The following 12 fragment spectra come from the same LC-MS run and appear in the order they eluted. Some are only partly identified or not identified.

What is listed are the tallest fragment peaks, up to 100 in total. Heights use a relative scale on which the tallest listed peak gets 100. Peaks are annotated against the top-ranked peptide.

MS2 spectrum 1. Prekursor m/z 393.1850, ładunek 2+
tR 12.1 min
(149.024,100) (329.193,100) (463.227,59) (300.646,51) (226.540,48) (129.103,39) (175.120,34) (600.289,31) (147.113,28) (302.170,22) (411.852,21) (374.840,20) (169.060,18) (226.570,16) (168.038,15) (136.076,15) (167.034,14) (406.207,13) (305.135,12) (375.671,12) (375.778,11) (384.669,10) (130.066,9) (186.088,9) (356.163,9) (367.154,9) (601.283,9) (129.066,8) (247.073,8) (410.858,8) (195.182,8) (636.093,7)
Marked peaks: nothing assigned
Candidate peptides: unassigned

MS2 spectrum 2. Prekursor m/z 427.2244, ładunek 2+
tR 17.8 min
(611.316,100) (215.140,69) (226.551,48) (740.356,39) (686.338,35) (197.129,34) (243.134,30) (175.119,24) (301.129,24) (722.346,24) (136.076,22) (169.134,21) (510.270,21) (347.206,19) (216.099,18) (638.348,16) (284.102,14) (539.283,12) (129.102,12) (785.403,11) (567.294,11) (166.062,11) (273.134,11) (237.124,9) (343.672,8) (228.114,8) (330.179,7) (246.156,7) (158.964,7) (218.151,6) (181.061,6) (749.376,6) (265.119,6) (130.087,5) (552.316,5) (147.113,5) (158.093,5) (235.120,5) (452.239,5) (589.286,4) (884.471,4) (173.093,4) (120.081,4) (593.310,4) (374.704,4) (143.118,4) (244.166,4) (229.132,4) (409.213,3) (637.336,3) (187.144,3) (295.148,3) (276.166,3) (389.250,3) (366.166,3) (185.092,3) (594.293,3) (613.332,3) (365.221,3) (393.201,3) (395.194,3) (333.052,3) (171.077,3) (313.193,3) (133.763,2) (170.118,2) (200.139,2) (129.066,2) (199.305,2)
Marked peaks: 175.12 y1 +R; 246.16 y2 +A; 347.21 y3 +T; 510.27 y4 +Y; 611.32 y5 +T; 740.36 y6 +E; 243.13 b2 +LE; 158.09 y1-NH3; 229.13 y2-NH3; 330.18 y3-NH3; 593.31 y5-H2O; 594.29 y5-NH3; 722.35 y6-H2O; 215.14 a2; 173.09 internal-TA; 237.12 internal-TY-CO; 265.12 internal-TY; 366.17 internal-TYT; 136.08 imm. Y
Candidate peptides:
* LETYTAR	95%
Matched intensity: 49%
Probably mixed in: YHPVVPHNYR, 3+, precursor 427.89. Ions: 301.13 b2; 589.29 y4; 686.34 y5; 785.40 y6; 884.47 y7

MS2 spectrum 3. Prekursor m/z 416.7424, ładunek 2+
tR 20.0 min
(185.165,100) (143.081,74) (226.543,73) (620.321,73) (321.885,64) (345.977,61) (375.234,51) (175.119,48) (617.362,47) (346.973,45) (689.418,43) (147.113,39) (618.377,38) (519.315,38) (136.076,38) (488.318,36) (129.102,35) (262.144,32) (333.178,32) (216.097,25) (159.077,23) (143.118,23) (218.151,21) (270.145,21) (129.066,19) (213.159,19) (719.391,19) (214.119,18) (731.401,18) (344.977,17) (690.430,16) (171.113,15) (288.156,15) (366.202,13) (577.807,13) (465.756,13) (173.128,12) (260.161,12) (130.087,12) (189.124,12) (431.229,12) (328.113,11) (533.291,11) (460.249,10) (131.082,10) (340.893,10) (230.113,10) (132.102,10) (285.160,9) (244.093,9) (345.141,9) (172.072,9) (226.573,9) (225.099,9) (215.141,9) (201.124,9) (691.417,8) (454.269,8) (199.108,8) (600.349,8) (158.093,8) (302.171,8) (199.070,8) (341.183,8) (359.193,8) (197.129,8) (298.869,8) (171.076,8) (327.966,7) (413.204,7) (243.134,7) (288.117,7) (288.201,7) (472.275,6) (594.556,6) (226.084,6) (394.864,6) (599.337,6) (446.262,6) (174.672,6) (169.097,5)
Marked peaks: 147.11 y1 +K; 262.14 y2 +D; 333.18 y3 +A; 446.26 y4 +I; 533.29 y5 +S; 620.32 y6 +S; 719.39 y7 +V; 213.16 b2 +LV; 129.10 y1-H2O; 130.09 y1-NH3; 185.17 a2; 270.15 internal-SSI-H2O; 288.16 internal-SSI; 359.19 internal-SSIA
Candidate peptides:
* LVSSIADK	95%
Matched intensity: 25%
Probably mixed in: TNELISR, 2+, precursor 416.73. Ions: 175.12 y1; 216.10 b2; 345.14 b3; 375.23 y3; 488.32 y4; 617.36 y5; 731.40 y6

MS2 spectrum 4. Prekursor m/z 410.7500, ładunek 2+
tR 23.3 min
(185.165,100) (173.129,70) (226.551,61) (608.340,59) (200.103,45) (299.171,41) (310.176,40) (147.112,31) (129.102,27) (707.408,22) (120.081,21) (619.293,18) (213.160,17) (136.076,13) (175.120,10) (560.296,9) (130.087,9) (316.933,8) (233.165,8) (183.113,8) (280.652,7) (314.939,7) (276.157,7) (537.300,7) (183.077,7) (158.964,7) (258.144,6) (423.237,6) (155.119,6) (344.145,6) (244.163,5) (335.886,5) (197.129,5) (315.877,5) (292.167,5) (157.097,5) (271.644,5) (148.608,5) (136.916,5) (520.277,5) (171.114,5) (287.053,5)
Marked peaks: 147.11 y1 +K; 310.18 y2 +Y; 537.30 y4 +QV; 608.34 y5 +A; 707.41 y6 +V; 213.16 b2 +LV; 129.10 y1-H2O; 130.09 y1-NH3; 292.17 y2-H2O; 520.28 y4-NH3; 185.17 a2; 171.11 internal-VA; 200.10 internal-AQ; 299.17 internal-VAQ; 136.08 imm. Y
Candidate peptides:
* LVAQVYK	90%
Matched intensity: 57%

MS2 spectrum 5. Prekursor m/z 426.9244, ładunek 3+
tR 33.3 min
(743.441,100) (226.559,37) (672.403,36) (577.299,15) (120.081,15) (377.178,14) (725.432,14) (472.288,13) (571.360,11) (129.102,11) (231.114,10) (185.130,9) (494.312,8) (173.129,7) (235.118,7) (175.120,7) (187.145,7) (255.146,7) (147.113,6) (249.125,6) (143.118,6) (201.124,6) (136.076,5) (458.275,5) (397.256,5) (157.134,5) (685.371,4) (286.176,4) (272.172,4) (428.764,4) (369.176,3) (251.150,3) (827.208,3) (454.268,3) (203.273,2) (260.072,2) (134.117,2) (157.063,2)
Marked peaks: 147.11 y1 +K; 397.26 y3 +HL; 494.31 y4 +P; 458.28 b4; 571.36 b5 +I; 129.10 y1-H2O
Candidate peptides:
* KMVVIVDPHLK	55%
* none of these	45%

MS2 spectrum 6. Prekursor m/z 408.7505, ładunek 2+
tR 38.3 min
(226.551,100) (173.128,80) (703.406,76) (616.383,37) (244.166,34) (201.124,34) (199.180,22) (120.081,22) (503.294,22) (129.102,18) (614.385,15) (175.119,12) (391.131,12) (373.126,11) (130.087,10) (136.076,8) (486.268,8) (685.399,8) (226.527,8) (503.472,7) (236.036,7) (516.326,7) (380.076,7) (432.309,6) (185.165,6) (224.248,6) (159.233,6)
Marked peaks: nothing assigned
Candidate peptides: no reliable match

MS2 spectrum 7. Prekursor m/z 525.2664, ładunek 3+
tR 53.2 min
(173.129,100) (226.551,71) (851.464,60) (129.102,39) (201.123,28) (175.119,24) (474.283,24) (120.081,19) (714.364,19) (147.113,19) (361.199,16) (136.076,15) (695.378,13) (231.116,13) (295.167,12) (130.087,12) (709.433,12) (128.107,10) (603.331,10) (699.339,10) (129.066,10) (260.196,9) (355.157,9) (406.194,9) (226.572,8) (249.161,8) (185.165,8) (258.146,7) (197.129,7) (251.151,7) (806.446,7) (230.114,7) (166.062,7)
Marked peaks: nothing assigned
Candidate peptides: unknown

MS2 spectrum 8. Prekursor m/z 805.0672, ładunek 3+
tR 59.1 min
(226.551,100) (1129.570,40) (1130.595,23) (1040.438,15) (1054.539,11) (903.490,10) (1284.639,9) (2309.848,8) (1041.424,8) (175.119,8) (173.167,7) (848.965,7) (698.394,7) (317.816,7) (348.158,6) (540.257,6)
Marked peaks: nothing assigned
Candidate peptides: no confident match

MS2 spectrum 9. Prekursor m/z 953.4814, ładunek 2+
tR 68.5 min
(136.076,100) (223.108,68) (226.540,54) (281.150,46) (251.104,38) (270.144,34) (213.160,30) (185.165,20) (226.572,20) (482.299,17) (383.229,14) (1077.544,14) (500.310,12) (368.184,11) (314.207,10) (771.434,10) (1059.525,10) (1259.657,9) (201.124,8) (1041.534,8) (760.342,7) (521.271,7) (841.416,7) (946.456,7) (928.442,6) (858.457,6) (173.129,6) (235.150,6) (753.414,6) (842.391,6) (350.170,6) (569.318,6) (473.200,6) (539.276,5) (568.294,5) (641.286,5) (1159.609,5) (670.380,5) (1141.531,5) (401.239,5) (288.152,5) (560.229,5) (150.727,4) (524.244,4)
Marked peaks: nothing assigned
Candidate peptides: none found

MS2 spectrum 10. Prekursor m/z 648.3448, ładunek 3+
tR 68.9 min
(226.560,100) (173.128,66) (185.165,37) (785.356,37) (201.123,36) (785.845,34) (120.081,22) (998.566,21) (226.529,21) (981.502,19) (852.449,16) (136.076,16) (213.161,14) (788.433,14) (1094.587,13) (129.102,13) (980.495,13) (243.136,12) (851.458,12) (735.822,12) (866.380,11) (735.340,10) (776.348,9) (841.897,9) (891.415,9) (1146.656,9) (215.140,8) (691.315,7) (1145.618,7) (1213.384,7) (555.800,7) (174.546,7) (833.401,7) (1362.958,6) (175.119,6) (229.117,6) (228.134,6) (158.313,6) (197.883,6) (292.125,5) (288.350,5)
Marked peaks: nothing assigned
Candidate peptides: unknown

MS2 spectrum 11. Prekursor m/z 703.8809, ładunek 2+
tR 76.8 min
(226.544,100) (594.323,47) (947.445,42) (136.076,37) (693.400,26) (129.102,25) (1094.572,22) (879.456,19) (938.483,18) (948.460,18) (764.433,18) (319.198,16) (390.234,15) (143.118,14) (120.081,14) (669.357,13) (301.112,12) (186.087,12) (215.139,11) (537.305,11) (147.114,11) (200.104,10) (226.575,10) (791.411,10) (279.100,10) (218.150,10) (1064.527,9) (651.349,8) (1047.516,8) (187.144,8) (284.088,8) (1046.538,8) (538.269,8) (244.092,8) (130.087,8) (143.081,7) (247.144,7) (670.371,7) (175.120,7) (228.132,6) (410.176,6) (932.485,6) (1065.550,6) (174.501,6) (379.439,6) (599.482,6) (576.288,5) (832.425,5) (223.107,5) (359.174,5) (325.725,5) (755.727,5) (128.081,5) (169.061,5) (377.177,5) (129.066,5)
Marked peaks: 175.12 y1 +R; 791.41 y6; 938.48 y7 +F; 1094.57 y9 +GV; 143.08 b2 +AA; 200.10 b3 +G; 120.08 imm. F
Candidate peptides:
* AAGLGVFQNFVQR	85%
* none of these	15%
Matched intensity: 12%
Probably mixed in: KYYTIYDVGQDAVGFATAK, 3+, precursor 704.02. Ions: 147.11 y1; 218.15 y2; 319.20 y3; 390.23 y4; 537.31 y5; 594.32 y6; 669.36 b5; 764.43 y8; 832.43 b6; 879.46 y9; 947.45 b7

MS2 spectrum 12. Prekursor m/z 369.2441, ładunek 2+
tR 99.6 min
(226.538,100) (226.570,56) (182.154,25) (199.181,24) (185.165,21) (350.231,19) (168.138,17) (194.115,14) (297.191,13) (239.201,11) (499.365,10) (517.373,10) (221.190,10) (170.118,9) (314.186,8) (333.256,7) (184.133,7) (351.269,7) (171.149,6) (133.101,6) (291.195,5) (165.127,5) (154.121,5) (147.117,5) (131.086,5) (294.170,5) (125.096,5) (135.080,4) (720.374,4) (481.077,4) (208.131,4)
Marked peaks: nothing assigned
Candidate peptides: no confident match

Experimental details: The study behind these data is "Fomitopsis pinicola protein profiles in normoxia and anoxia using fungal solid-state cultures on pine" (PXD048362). The sample analysed here came from Fomitopsis pinicola. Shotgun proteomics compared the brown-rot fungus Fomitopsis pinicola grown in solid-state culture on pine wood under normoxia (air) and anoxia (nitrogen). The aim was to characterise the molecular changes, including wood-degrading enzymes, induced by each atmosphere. Protease: trypsin. Instrument | Orbitrap Exploris 480.